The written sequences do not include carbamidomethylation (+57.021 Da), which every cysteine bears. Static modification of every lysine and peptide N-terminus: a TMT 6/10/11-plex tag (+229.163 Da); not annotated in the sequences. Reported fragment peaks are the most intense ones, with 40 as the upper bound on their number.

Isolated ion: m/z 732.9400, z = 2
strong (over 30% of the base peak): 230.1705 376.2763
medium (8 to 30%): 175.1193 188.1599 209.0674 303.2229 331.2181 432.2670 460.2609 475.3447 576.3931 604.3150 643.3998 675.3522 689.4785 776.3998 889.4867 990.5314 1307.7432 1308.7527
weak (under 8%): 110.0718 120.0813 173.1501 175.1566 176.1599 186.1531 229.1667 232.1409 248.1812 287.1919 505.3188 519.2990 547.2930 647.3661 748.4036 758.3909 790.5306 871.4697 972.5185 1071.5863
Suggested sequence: TESGATLTVK
Est. probability: 99%
Modifications: only the fixed ones | Formula: C58[13C]8H115N13[15N]2O21 | Error: +3.6 ppm | Matched intensity: 74% | Protein's organism: Mus musculus | Observed mass: 1463.865 Da
Fragment annotation: {"y1 +K": 376.2763, "y2 +V": 475.3447, "y3 +T": 576.3931, "y4 +L": 689.4785, "y5 +T": 790.5306, "b1 +T": 331.2181, "b2 +E": 460.2609, "b3 +S": 547.2930, "b4 +G": 604.3150, "b5 +A": 675.3522, "b6 +T": 776.3998, "b7 +L": 889.4867, "b8 +T": 990.5314, "b6-H2O": 758.3909, "b7-H2O": 871.4697, "b8-H2O": 972.5185, "b9-H2O": 1071.5863, "a1": 303.2229, "a2": 432.2670, "a3": 519.2990, "a6": 748.4036, "intact tag": 230.1705}

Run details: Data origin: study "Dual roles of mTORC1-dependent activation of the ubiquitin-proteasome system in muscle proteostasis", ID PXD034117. The biological source of the sample is Mus musculus. The sample: material: skeletal muscle. Proteolytic enzyme: trypsin. MS instrument: Q Exactive HF.